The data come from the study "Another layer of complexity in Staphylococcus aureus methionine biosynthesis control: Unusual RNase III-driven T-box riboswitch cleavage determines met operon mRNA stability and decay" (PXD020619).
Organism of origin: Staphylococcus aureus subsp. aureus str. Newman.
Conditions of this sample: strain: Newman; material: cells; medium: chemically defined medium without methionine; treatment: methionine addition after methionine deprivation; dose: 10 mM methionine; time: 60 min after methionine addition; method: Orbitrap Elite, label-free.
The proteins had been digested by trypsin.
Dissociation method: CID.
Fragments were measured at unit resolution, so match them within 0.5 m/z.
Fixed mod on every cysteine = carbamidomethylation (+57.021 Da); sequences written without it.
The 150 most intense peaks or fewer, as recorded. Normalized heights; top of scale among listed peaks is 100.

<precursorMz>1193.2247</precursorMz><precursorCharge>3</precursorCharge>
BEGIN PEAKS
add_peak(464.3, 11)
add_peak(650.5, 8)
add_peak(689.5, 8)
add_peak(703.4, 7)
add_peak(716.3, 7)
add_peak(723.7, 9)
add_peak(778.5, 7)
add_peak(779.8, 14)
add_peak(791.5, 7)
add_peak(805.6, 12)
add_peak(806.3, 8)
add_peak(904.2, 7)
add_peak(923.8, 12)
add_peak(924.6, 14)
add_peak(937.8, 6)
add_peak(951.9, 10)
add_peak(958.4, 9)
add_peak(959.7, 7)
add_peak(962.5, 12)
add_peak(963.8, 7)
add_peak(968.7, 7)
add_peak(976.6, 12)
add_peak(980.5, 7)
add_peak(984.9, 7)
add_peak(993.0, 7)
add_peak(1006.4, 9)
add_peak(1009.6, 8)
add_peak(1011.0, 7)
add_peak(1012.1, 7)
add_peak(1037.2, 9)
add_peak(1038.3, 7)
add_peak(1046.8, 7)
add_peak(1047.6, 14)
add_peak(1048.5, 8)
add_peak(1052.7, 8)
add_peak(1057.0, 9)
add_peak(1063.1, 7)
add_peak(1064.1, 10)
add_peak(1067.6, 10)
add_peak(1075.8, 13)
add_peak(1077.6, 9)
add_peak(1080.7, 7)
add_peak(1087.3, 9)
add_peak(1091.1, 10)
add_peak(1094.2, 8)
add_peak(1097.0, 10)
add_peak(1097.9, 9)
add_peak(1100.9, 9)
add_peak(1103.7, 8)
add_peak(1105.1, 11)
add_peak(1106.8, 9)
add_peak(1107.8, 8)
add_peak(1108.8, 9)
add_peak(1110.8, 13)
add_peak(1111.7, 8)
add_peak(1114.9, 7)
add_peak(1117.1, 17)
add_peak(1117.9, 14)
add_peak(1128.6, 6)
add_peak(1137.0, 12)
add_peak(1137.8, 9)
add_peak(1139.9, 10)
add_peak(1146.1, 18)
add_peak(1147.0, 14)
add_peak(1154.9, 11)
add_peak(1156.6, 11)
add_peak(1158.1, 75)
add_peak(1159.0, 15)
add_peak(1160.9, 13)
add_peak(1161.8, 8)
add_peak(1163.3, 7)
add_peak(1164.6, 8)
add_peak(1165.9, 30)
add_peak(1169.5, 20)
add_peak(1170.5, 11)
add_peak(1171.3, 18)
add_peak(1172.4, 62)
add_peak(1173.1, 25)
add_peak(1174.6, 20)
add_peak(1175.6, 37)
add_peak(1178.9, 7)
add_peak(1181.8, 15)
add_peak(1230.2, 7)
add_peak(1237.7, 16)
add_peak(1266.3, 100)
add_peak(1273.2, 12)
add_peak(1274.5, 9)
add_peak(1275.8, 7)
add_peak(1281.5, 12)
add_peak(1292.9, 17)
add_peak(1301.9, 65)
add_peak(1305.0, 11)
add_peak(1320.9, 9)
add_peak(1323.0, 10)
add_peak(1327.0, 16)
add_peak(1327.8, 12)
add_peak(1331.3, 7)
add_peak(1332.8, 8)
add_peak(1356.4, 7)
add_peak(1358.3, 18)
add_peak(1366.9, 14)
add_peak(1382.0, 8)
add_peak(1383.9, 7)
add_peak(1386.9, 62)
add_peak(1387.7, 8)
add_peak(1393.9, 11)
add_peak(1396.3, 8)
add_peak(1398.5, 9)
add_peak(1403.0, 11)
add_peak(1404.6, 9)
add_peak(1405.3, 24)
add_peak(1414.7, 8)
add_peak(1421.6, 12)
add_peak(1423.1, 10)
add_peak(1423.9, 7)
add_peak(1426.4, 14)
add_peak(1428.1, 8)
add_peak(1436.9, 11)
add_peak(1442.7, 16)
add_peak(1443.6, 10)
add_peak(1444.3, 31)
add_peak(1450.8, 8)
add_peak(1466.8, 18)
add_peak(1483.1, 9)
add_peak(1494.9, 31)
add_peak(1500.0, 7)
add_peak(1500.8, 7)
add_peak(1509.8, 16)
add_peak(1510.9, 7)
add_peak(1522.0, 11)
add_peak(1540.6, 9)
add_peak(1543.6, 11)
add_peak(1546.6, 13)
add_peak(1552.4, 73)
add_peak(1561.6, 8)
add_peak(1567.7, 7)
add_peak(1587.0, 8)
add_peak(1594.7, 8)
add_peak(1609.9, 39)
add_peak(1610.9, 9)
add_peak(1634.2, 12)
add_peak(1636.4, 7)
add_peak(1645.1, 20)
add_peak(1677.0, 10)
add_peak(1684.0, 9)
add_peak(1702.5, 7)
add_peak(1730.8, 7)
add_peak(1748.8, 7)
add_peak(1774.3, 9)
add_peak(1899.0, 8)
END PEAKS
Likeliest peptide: AAM[Oxidation]NADTDGLAGLQQMAGDATLLYYTTDEAKEGR
Est. probability: 99%
Modifications: oxidation on M3
Share of listed intensity explained: 30%
Bonds covered: 19 of 33
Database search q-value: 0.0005
Source protein: 1,4-dihydroxy-2-naphthoyl-CoA synthase (menB, Q99V48)
Residues: 222-255
Assigned peaks: y23++ = 1266.3, y29++ = 1552.4, y24++ = 1301.9, y26++ = 1386.9, y27++ = 1444.3, y28++ = 1494.9, y10 = 1169.5, y31++ = 1645.1, y32+++ = 1146.1, y25++ = 1358.3, y20++ = 1117.1, y22++ = 1237.7, b29++ = 1509.8, b19++ = 924.6, b11 = 1047.6, y10 isotope = 1170.5, y17++ = 951.9, y9 = 1006.4, b10-H2O = 958.4, b8 = 806.3, y6 = 689.5, b11 isotope = 1048.5, y11 = 1332.8, b29-H2O++ = 1500.8, y15 = 1730.8, b33++ = 1702.5